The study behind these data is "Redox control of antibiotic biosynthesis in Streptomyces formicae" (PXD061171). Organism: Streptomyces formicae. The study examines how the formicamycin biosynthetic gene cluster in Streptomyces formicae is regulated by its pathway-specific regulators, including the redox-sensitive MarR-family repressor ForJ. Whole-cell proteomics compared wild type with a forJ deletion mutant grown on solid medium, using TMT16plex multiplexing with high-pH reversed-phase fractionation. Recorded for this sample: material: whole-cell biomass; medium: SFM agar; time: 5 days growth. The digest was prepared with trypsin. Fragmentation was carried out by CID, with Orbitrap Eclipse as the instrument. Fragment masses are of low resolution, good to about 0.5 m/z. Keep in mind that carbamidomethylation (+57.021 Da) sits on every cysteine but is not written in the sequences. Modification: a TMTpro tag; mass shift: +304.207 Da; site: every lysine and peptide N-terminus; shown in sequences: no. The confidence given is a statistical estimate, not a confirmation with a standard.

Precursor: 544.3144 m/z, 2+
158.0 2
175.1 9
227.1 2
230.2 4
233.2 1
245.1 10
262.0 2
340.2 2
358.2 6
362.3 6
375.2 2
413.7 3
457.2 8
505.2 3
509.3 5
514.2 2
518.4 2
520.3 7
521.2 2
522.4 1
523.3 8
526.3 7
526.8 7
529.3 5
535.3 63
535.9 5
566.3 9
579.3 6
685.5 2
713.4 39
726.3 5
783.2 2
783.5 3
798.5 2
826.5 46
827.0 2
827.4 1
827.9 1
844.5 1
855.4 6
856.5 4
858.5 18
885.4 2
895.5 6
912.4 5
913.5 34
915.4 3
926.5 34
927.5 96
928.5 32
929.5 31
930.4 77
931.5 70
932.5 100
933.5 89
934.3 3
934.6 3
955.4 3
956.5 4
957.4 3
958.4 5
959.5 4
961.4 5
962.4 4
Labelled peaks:
m/z 175.1: y1
m/z 375.2: y3
m/z 579.3: y5
m/z 726.3: y6
m/z 362.3: b1
m/z 509.3: b2
m/z 566.3: b3
m/z 713.4: b4
m/z 826.5: b5
m/z 913.5: b6
m/z 245.1: y2-17
m/z 358.2: y3-17
m/z 505.2: y4-17
m/z 895.5: b6-18
m/z 798.5: a5
m/z 535.3: prec-18(2+)
Putative IDs:
1. GFGFLSR (confidence 99%)
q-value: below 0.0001 | Precursor neutral mass: 1086.614 Da | Stretches of unproven order: none